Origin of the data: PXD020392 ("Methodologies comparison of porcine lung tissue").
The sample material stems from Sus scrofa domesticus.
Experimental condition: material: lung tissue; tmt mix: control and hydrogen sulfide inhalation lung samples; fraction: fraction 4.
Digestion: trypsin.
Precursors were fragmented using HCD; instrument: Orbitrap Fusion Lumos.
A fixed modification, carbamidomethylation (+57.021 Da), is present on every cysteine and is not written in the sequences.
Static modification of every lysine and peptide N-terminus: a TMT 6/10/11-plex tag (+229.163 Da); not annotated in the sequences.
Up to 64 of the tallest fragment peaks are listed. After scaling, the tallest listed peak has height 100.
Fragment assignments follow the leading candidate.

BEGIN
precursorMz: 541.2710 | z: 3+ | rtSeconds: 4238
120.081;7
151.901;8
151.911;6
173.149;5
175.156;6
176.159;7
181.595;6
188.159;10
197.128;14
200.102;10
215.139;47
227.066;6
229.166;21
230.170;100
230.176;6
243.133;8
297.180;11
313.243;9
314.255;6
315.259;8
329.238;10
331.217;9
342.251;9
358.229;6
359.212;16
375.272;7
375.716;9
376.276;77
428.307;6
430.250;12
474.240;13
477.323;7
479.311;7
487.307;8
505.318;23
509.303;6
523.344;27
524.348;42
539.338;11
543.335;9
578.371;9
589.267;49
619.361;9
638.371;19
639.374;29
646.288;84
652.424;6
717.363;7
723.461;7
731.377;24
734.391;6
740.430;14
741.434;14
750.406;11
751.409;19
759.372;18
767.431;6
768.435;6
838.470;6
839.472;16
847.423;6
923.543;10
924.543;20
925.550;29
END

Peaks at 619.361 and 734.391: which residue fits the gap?
Difference 115.030, in line with aspartate (D) (residue mass 115.027).

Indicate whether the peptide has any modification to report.
No.

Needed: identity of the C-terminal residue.
Lysine (K).

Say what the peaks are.
376.276 [y1], 505.318 [y2], 619.361 [y3], 734.391 [y4], 359.212 [b1], 474.240 [b2], 589.267 [b3], 646.288 [b4], 759.372 [b5], 487.307 [y2-H2O], 717.363 [y4-NH3], 331.217 [a1], 731.377 [a5], 230.170 [cleaved tag]

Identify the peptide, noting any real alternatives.
EDDGLEDNEK
Est. probability: 0.99
Could also be: none close